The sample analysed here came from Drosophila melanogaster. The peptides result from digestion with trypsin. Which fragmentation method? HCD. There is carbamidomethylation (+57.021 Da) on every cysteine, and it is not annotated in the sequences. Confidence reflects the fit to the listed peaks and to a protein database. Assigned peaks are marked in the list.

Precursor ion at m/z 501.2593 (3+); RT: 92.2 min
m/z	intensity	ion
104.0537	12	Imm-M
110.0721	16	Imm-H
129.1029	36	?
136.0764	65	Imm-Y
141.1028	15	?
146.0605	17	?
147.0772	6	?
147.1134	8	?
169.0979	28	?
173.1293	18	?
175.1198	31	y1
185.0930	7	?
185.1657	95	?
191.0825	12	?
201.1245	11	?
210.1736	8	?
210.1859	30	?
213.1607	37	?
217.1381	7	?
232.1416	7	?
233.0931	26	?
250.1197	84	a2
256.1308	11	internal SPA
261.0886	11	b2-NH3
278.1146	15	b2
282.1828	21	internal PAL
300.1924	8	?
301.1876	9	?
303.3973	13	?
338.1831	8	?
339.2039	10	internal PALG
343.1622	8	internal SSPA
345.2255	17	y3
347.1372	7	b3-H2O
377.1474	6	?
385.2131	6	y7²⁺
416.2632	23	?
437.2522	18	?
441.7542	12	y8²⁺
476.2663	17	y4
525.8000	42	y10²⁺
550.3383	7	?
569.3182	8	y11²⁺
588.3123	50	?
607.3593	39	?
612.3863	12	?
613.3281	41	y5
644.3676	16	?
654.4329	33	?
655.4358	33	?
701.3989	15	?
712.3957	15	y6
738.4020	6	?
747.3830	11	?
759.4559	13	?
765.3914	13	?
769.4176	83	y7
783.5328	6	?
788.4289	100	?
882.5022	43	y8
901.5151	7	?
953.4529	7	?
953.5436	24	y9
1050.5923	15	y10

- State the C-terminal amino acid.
  Arginine (R)

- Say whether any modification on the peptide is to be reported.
  Negative.

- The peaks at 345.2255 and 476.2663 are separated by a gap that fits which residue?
  A gap of 131.0408 fits methionine (M), residue mass 131.0405.

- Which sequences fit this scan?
  - NYSSPALGVHMGLR (firm, 99%)

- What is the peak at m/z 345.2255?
  The peak at m/z 345.2255 is y3: the last 3 residues (GLR), charge 1+.

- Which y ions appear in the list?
  y1, y3, y4, y5, y6, y7, y8, y9, y10 and y11.

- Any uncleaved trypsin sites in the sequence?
  Zero missed sites.

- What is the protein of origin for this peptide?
  RH59033p (Marc, Q8SXE5), residues 311 to 324 (not unique: other genes encoding it, 1).